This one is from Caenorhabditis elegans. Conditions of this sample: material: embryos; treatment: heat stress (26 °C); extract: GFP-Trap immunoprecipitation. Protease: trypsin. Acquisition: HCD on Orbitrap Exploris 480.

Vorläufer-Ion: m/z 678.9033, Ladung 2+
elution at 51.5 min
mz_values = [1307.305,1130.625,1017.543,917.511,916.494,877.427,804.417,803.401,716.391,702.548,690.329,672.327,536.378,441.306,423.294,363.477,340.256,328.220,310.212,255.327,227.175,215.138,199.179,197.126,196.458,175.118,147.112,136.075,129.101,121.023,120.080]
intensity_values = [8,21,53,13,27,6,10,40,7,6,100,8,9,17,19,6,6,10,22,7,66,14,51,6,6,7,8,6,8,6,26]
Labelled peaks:
- 129.101: y1-H2O
- 147.112: y1
- 197.126: int(IT-H2O)
- 199.179: a2
- 215.138: int(IT)
- 227.175: b2
- 310.212: int(LIT-H2O)
- 328.220: int(LIT)
- 340.256: b3
- 423.294: b4-H2O
- 441.306: b4
- 536.378: b5-H2O
- 690.329: y6
- 916.494: y8
- 1017.543: y9
- 1130.625: y10
What it could be:
- LLITIIPEESTK (0.99)
Mods: none
Theoretical neutral mass: 1355.7912 Da
Error: +0.6 ppm
Matched intensity: 73%
Bond coverage: 5 of 11
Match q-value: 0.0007
Order taken from the database: P7-T11